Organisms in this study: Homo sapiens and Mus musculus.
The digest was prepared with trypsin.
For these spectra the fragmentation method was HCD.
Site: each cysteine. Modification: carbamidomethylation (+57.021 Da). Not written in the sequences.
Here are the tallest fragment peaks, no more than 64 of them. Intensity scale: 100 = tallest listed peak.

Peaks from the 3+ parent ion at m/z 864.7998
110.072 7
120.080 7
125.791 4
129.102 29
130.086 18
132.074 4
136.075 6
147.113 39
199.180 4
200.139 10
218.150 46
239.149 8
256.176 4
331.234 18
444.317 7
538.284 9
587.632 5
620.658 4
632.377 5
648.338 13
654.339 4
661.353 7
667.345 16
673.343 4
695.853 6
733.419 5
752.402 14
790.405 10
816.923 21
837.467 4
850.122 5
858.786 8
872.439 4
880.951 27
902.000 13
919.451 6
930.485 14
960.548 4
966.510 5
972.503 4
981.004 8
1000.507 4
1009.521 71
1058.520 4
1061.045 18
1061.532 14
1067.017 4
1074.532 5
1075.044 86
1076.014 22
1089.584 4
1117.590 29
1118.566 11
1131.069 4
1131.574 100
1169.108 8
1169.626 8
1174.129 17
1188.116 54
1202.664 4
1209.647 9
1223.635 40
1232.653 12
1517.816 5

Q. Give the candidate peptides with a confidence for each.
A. VRYLEEERPFAIEQVTGMLLAK
Confidence: high, 99%

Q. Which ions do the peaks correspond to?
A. y1 = 147.113, y2 = 218.150, y3 = 331.234, y4 = 444.317, y6 = 632.377, y7 = 733.419, y9 = 960.548, y10 = 1089.584, y11 = 1202.664, y14 = 1517.816, y15^2+ = 837.467, y16^2+ = 902.000, y17^2+ = 966.510, y20^2+ = 1169.108, b2 = 256.176, b6 = 790.405, b7 = 919.451, b8^2+ = 538.284, b11^2+ = 695.853, b12^2+ = 752.402, b13^2+ = 816.923, b14^2+ = 880.951, b15^2+ = 930.485, b16^2+ = 981.004, b17^2+ = 1009.521, b18^2+ = 1075.044, b19^2+ = 1131.574, b20^2+ = 1188.116, b21^2+ = 1223.635, y1-18 = 129.102, y1-17 = 130.086, y2-18 = 200.139, b2-17 = 239.149, b2-17^2+ = 120.080, b8-17 = 1058.520, b14-17^2+ = 872.439, b16-17^2+ = 972.503, b17-18^2+ = 1000.507, parent-18^3+ = 858.786, imm(Y) = 136.075

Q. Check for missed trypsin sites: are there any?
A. 1 skipped, after R2.

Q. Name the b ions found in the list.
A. b2, b6, b7, b8, b11, b12, b13, b14, b15, b16, b17, b18, b19, b20 and b21.